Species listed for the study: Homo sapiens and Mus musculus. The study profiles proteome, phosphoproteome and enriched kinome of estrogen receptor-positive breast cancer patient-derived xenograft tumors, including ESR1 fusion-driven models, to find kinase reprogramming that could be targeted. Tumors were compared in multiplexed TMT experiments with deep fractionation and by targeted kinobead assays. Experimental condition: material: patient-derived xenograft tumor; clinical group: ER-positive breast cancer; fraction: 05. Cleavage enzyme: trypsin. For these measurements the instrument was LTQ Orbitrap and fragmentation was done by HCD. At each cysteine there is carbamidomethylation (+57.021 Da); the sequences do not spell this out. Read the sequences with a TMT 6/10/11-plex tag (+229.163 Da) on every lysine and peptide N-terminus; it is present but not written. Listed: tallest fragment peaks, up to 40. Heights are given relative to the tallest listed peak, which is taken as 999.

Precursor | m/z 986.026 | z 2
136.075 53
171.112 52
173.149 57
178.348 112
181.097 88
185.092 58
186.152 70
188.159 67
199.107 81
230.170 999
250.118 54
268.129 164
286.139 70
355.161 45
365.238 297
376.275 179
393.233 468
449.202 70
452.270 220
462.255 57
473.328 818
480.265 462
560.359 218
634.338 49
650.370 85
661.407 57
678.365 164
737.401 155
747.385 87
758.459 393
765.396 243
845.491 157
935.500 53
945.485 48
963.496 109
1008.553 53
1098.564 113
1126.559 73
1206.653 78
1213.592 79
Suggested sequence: YSPTSPTYSPTSPK
Probability correct: 99%
Other possibilities: nothing close
Mods: only the fixed ones | Molecular formula: C84[13C]8H141N17[15N]2O28 | Matched intensity: 93% | Order not fixed by the main ion series: P3-T4, P6-T7
Matched peaks: intact tag 230.170, y2 473.328, b1 393.233, b2 480.265, y5 758.459, a1 365.238, b5 765.396, a2 452.270, y3 560.359, y1 376.275, internal SPT-H2O 268.129, b4 678.365, y6 845.491, a5 737.401, a8 1098.564, b7 963.496, internal PT-H2O 181.097, b5-H2O 747.385, a4 650.370, internal PT 199.107, b9 1213.592, y9 1206.653, b8 1126.559, internal SPTY 449.202, internal SPT 286.139, internal SP 185.092, y4 661.407, b2-H2O 462.255, y7 1008.553, Y immonium 136.075, a7 935.500, internal PT-CO 171.112, b7-H2O 945.485